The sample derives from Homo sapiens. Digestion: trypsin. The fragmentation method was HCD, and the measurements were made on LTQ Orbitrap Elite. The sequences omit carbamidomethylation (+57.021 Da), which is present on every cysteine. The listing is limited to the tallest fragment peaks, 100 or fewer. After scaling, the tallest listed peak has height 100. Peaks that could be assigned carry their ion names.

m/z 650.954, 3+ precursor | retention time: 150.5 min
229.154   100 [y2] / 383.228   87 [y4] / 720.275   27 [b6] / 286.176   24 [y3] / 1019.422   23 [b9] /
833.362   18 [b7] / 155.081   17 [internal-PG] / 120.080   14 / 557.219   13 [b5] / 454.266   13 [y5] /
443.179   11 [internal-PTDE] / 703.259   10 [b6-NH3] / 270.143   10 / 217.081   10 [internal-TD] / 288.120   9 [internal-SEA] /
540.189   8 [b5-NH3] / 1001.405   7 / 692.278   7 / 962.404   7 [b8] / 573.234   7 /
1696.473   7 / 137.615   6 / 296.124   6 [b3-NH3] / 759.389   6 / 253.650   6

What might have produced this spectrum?
NPTDEYLEGMMSEAPGPI
Confidence in the match: 99%
Alternatives: -

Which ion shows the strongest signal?
For m/z 229.154, the assignment is y2: the last 2 residues (PI), charge 1+.